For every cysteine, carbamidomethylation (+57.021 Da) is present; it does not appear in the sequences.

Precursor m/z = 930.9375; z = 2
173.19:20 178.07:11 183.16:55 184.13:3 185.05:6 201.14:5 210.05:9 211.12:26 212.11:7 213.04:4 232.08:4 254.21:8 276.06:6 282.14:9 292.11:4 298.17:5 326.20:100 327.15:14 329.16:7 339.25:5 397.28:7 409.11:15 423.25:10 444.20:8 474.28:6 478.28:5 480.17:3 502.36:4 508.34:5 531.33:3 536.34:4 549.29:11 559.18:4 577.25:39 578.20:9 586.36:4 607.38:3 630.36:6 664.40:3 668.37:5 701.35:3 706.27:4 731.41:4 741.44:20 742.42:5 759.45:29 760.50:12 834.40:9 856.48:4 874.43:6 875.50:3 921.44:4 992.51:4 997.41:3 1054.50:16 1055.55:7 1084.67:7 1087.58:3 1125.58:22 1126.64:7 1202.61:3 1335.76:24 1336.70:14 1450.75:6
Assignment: SIPLDPIAGYKEPACDD
ID confidence: 0.99
Formula: C81H125N19O29S
Share of listed intensity explained: 41%
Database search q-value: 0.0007
Measured neutral mass: 1859.860 Da
Specificity: one end was not made by the enzyme
Residues the ladder does not order: S1-I2, P6-I7, C15-D17
Matched peaks: 183.16 b2-H2O; 577.25 y5; 1335.76 y12; 1125.58 y10; 173.19 a2; 1054.50 y9; 409.11 y3; 1336.70 y12 iso1; 834.40 y7; 578.20 y5 iso1; 1126.64 y10 iso1; 1055.55 y9 iso1; 1450.75 y13; 298.17 b3; 668.37 y12^2; 201.14 b2; 508.34 b5-H2O; 706.27 y6; 559.18 y5-H2O; 232.08 y2-NH3; 480.17 y4; 997.41 y8

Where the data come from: Proteins were digested with trypsin. Tandem mass spectra were obtained by HCD. Fragment masses are of low resolution, good to about 0.5 m/z.